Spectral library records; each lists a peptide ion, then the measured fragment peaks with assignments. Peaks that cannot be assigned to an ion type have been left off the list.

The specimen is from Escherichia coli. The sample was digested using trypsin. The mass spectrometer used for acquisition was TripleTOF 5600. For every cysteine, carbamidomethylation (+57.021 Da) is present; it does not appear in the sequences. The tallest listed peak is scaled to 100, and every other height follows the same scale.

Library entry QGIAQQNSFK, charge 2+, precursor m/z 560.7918
86.094 | 8 "imm(L/I)"
168.078 | 6 "b2-H2O"
200.104 | 6 "int(AQ)"
282.147 | 24 "b3-NH3"
294.181 | 8 "y2"
328.167 | 4 "int(AQQ)"
352.203 | 5 "b4-H2O"
353.186 | 23 "b4-NH3"
381.216 | 8 "y3"
481.245 | 9 "b5-NH3"
495.263 | 21 "y4"
551.791 | 100 "prec-H2O++"
605.311 | 10 "y5-H2O"
606.288 | 13 "y5-NH3"
609.307 | 6 "b6-NH3"
623.316 | 34 "y5"
722.350 | 15 "b7-H2O"
751.368 | 8 "y6"
805.383 | 11 "y7-NH3"
809.408 | 11 "b8-H2O"
810.393 | 5 "b8-NH3"
822.424 | 46 "y7"
935.505 | 10 "y8"
Estimated probability: 99%

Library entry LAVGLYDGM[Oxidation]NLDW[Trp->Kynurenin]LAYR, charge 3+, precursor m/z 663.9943
86.096 | 100 "imm(L/I)"
175.121 | 32 "y1"
185.129 | 32 "b2"
229.122 | 18 "int(LD)"
284.199 | 15 "b3"
319.108 | 18 "int(GM[Oxidation]N)"
321.157 | 25 "y2-NH3"
338.179 | 44 "y2"
409.221 | 43 "y3"
483.158 | 12 "int(YDGM[Oxidation])"
522.312 | 32 "y4"
695.350 | 52 "y5-NH3"
712.375 | 61 "y5"
827.397 | 46 "y6"
940.496 | 14 "y7"
1037.510 | 11 "y8-NH3"
1054.543 | 25 "y8"
1258.609 | 11 "y10"
Estimated probability: 90%